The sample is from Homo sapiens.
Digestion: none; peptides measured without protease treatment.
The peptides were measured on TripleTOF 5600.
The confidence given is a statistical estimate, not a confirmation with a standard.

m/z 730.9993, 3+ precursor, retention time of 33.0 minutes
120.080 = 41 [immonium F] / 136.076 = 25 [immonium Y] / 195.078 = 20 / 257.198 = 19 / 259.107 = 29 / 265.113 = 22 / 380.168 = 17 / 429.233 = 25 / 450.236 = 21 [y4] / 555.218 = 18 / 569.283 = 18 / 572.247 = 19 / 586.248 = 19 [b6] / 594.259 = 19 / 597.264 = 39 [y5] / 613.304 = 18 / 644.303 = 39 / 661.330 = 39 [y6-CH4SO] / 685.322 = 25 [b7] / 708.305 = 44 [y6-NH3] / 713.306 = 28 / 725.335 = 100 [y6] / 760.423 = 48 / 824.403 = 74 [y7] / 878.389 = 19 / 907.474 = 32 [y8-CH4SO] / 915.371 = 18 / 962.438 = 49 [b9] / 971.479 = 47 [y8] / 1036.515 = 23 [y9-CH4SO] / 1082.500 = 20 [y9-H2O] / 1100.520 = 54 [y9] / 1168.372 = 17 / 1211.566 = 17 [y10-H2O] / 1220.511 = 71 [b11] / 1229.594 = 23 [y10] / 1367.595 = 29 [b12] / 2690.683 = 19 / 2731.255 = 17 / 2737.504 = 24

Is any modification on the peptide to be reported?
Yes, modified as follows: oxidation on M15.

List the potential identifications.
IDGDGQVNYEEFVQM[+15.9949]MTAK
Assignment confidence: strong, 85%
Other possibilities: IDGDGQVNYEEFVQMM[+15.9949]TAK, very weak, 10%
Localization is not certain.

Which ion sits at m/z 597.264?
m/z 597.264 corresponds to y5, i.e. the last 5 residues (MMTAK), charge 1+.

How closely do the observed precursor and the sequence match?
The error is +6.9 ppm, given a calculated m/z of 730.9943.